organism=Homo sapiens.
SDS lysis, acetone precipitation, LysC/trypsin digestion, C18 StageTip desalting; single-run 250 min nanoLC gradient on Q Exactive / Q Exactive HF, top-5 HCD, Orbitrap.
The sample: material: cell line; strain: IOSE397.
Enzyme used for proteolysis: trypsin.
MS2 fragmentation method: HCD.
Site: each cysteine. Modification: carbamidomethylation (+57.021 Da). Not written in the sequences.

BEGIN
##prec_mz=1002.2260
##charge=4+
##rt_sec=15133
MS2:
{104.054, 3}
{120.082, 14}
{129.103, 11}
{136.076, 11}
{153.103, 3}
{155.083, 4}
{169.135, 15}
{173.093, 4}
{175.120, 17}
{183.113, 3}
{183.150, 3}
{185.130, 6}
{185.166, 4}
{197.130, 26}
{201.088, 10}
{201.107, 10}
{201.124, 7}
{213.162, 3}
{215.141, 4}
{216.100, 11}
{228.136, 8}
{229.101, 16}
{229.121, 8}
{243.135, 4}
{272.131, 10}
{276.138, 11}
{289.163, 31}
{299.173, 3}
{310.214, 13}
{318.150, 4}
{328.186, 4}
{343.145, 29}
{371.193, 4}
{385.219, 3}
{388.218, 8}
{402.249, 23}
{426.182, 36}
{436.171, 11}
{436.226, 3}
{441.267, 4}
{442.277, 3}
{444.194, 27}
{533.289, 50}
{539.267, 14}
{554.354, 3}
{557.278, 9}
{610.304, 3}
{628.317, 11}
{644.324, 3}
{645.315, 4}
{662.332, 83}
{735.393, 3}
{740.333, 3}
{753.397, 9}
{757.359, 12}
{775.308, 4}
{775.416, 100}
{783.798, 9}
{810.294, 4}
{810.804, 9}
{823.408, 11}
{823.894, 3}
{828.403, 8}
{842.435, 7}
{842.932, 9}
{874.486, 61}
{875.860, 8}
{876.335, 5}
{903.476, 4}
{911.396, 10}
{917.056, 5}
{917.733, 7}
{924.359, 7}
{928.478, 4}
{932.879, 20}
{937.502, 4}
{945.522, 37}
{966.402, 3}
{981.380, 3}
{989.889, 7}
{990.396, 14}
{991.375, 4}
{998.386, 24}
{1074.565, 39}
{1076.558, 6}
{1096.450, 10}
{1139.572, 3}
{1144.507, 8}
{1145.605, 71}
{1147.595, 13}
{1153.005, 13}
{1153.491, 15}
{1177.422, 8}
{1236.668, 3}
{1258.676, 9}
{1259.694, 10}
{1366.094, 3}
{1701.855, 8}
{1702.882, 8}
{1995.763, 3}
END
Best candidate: M[+15.9949]KCPDGGDNADSSNTALNMPVIPMNTIAEAVIEMINR
Probability: 0.98
PTMs: oxidation on M1; Elemental formula: C164H273N47O59S5; Theoretical neutral mass: 4004.8410 Da; Precursor error: +8.4 ppm; Share of listed intensity explained: 69%; Bonds covered: 17 of 36; Protein: UDP-N-acetylglucosamine--peptide N-acetylglucosaminyltransferase 110 kDa subunit (OGT, O15294); Protein's organism: Homo sapiens; Order not shown by the fragments: M1-K2, P4-D11, S12-T15, A16-L17, M19-I22, P23-I27
Peak labels:
m/z 104.054: imm M
m/z 155.083: int(TA-H2O)
m/z 169.135: int(PV-CO)
m/z 173.093: int(TA)
m/z 175.120: y1
m/z 185.130: int(AL)
m/z 185.166: int(VI-CO)
m/z 197.130: int(PV)
m/z 201.088: int(AE)
m/z 201.107: int(MP-CO)
m/z 213.162: int(VI)
m/z 215.141: int(TI)
m/z 216.100: int(NT)
m/z 228.136: int(LN)
m/z 229.101: int(MP)
m/z 243.135: int(IE)
m/z 276.138: b2
m/z 289.163: y2
m/z 299.173: int(ALN)
m/z 310.214: int(PVI)
m/z 343.145: int(NMP)
m/z 371.193: int(AEAV)
m/z 385.219: y3-NH3
m/z 402.249: y3
m/z 436.171: b3
m/z 444.194: int(PMNT)
m/z 533.289: y4
m/z 557.278: int(PMNTI)
m/z 628.317: int(PMNTIA)
m/z 644.324: y5-H2O
m/z 662.332: y5
m/z 775.416: y6
m/z 783.798: b15++
m/z 810.804: b16-NH3++
m/z 842.435: y15-H2O++
m/z 842.932: y15-NH3++
m/z 874.486: y7
m/z 875.860: b17++
m/z 924.359: b18-NH3++
m/z 932.879: b18++
m/z 945.522: y8
m/z 989.889: b19-NH3++
m/z 990.396: b19-NH3++ isotope
m/z 1074.565: y9
m/z 1145.605: y10
m/z 1153.005: b22++
m/z 1177.422: b11
m/z 1366.094: b26-NH3++